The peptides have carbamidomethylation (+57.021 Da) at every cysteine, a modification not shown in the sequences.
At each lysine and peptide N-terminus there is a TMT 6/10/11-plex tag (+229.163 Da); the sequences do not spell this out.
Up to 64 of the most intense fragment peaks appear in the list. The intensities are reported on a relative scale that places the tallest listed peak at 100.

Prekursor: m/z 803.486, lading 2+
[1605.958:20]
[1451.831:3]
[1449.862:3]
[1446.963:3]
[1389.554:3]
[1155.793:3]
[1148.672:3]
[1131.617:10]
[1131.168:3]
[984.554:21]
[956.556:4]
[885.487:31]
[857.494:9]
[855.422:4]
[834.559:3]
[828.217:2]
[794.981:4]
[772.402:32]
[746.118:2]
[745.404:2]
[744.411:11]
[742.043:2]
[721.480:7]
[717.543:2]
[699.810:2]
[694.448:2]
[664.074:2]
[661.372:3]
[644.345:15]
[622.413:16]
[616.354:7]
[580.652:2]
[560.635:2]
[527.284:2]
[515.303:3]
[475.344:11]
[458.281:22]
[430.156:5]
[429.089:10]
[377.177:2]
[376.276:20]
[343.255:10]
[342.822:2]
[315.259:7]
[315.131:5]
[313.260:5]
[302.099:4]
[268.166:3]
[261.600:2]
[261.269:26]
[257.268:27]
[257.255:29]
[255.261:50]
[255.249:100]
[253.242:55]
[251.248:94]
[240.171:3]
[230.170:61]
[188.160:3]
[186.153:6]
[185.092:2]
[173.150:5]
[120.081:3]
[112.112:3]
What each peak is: y1 +K = 376.276, y2 +V = 475.344, y3 +F = 622.413, y4 +V = 721.480, y5 +L = 834.559, b1 +L = 343.255, b2 +D = 458.281, b3 +G = 515.303, b4 +E = 644.345, b5 +Q = 772.402, b6 +L = 885.487, b7 +V = 984.554, b8 +F = 1131.617, a1 = 315.259, a4 = 616.354, a5 = 744.411, a6 = 857.494, a7 = 956.556, prec = 1605.958, int(DGE) = 302.099, int(GEQ) = 315.131, int(DGEQ) = 430.156, imm. F = 120.081, intact tag = 230.170
Proposed sequence: LDGEQLVFVK, probability 99%
Mods: only the fixed ones
Calculated mass: 1604.9543 Da
Explained intensity: 41%
Backbone bonds with an ion: 9 of 9
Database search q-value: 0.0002
Taxon: Cyprinodon variegatus
Measured neutral mass: 1604.957 Da

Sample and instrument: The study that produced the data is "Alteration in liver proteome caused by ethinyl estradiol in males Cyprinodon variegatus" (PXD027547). This one is from Cyprinodon variegatus. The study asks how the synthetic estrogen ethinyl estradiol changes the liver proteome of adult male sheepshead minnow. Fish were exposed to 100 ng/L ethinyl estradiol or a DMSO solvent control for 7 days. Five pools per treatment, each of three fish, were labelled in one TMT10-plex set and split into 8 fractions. Conditions of this sample: run type: fraction series; material: liver; sex: male; TMT mix: 5 ethinyl estradiol 100 ng/L pools and 5 solvent control (DMSO) pools; time: 7 days exposure. The protein sample was treated with trypsin for digestion. Data were collected on LTQ Orbitrap Elite.